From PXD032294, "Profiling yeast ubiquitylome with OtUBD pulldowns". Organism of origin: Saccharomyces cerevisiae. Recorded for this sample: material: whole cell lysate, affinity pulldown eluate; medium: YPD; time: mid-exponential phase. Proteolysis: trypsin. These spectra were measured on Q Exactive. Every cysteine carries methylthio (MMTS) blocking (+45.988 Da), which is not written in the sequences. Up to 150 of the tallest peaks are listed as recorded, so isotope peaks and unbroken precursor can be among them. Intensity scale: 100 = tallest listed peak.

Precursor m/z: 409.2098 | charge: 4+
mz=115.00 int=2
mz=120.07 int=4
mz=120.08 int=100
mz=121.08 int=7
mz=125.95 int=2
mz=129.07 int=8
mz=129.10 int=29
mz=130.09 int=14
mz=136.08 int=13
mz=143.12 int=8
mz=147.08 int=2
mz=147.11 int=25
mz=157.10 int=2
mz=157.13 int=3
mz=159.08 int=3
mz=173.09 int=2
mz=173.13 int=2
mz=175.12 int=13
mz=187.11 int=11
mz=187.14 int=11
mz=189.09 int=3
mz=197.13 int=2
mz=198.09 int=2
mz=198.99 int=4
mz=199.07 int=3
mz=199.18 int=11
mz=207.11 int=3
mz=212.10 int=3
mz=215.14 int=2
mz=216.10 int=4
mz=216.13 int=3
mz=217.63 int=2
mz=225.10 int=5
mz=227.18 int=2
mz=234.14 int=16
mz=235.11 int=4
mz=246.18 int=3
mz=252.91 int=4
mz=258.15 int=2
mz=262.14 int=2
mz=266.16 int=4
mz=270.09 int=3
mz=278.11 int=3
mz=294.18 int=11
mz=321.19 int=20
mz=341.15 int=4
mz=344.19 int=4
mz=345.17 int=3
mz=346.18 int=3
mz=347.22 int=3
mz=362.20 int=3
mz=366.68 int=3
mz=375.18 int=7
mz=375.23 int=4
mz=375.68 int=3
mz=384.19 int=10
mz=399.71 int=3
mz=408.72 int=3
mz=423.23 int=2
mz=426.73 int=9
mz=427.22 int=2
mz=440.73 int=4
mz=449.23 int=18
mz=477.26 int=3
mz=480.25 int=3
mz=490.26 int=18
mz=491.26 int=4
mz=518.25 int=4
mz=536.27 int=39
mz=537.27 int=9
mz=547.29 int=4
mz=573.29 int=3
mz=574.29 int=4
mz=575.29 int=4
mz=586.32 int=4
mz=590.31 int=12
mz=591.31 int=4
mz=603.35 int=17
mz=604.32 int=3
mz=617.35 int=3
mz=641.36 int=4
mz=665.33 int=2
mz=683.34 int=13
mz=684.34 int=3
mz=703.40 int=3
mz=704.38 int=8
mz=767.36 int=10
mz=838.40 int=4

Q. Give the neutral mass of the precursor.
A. Multiplying (m/z − 1.00728) by 4 gives a neutral mass of 1632.810 Da.

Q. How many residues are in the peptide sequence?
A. 15 amino acid residues.

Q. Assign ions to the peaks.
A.
  147.11 y1
  234.14 y2
  362.20 y3
  449.23 y4
  536.27 y5
  683.34 y6
  266.16 b2
  480.25 b4
  767.36 b7
  384.19 b7++
  440.73 b8++
  129.10 y1-H2O
  130.09 y1-NH3
  216.13 y2-H2O
  344.19 y3-H2O
  345.17 y3-NH3
  173.09 y3-NH3++
  518.25 y5-H2O
  665.33 y6-H2O
  375.18 b7-H2O++
  159.08 int. GT
  198.09 int. SQ-H2O
  207.11 int. FS-CO
  216.10 int. SQ
  235.11 int. FS
  120.08 immonium F
  121.08 immonium F M+1
  375.68 b7-H2O++ M+1
  537.27 y5 M+1
  684.34 y6 M+1

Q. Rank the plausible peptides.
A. HKVN[Deamidated]GTELAFSSQSK, good, 95%

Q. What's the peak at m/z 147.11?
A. The ion y1 gives the peak at m/z 147.11; it corresponds to the last residue (K), charge 1+.

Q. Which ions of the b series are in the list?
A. b2, b4, b7 and b8.

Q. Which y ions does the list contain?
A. y1, y2, y3, y4, y5 and y6.